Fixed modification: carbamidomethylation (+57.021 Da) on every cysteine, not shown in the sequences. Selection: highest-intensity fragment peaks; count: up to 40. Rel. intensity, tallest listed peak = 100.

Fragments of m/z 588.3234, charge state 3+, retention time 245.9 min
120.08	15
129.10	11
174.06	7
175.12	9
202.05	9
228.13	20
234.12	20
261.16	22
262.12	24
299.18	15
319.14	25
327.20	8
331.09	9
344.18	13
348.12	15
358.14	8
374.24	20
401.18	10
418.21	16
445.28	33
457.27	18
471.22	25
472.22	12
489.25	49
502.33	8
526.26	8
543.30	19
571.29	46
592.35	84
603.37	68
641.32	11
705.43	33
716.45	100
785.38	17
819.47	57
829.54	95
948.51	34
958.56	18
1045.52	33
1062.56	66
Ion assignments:
y5	592.35
y9	1062.56
y7	819.47
b5	489.25
b6-NH3	571.29
y8	948.51
y6	705.43
y4	445.28
y9-NH3	1045.52
internal INEN	471.22
b3	319.14
b2	262.12
y2	261.16
y3	374.24
a2	234.12
internal IN	228.13
b4	418.21
imm F	120.08
b5-NH3	472.22
y1-H2O	129.10
b4-NH3	401.18
internal VIN	327.20
internal NEN	358.14
Sequences that fit:
  NFGVAVINENLFALNK - 0.99
Modified residues: none
Calculated mass: 1761.9414 Da
Precursor mass error: +4.0 ppm
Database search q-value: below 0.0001
Source protein: Pyrophosphate--fructose 6-phosphate 1-phosphotransferase (BN1205_067980, B9Q857)
Taxon: Toxoplasma gondii
Observed mass: 1761.948 Da

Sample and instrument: The study's record names Homo sapiens and Toxoplasma gondii RH. The sample: strain: RH AP2XII-1 mAID / AP2XI-2 mAID; material: infected human foreskin fibroblast cells; genotype: AP2XII-1 and AP2XI-2 conditional double knockdown (auxin-inducible degron); treatment: indole-3-acetic acid (AP2 depletion); time: 48 h; medium: DMEM with 10% fetal bovine serum. The proteins had been digested by trypsin. Measured on Q Exactive HF.